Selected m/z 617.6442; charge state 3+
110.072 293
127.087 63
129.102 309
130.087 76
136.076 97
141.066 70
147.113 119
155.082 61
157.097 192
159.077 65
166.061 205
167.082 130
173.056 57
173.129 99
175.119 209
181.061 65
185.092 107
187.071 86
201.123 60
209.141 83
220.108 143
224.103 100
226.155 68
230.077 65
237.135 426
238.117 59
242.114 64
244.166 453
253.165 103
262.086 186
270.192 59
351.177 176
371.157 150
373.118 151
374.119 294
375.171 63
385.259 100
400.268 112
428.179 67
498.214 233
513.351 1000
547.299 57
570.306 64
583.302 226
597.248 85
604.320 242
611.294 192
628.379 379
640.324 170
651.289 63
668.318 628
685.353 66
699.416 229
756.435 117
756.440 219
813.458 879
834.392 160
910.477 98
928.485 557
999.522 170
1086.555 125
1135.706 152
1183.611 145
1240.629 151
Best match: VHNM[Oxidation]LGPSADGGADLRPK - 99%
Modified residues: oxidation on M4 | Precursor mass error: +0.2 ppm | Cleavages seen: 16 of 17 | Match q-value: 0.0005
Peak annotations: 147.113 -> y1+ | 244.166 -> y2+ | 400.268 -> y3+ | 513.351 -> y4+ | 628.379 -> y5+ | 699.416 -> y6+ | 756.435 -> y7+ | 813.458 -> y8+ | 928.485 -> y9+ | 999.522 -> y10+ | 1086.555 -> y11+ | 1183.611 -> y12+ | 1240.629 -> y13+ | 237.135 -> b2+ | 351.177 -> b3+ | 498.214 -> b4+ | 611.294 -> b5+ | 668.318 -> b6+ | 129.102 -> y1-H2O+ | 130.087 -> y1-NH3+ | 226.155 -> y2-H2O+ | 910.477 -> y9-H2O+ | 583.302 -> y12-H2O++ | 547.299 -> b5-CH4SO+ | 604.320 -> b6-CH4SO+ | 651.289 -> b6-NH3+ | 834.392 -> b8-H2O+ | 209.141 -> a2+ | 640.324 -> a6+ | 127.087 -> int. GP-CO | 141.066 -> int. SA-H2O | 155.082 -> int. GP | 157.097 -> int. PS-CO | 159.077 -> int. SA | 167.082 -> int. PS-H2O | 173.056 -> int. DG | 185.092 -> int. PS | 187.071 -> int. AD | 224.103 -> int. GPS-H2O | 230.077 -> int. DGG | 242.114 -> int. GPS | 262.086 -> int. NM[Oxidation] | 270.192 -> int. LR | 371.157 -> int. PSAD | 375.171 -> int. NM[Oxidation]L | 428.179 -> int. PSADG | 110.072 -> imm(H)

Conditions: Species in the dataset: Spodoptera frugiperda and Trichoplusia ni. Experimental condition: strain: Sf21; material: cells; extract: tryptic peptides, high pH reversed-phase prefractionated; method: MaxQuant Andromeda peak list, HCD FTMS. For digestion, trypsin was used. Fragment m/z values are singly charged equivalents where a charge could be assigned, and as recorded otherwise.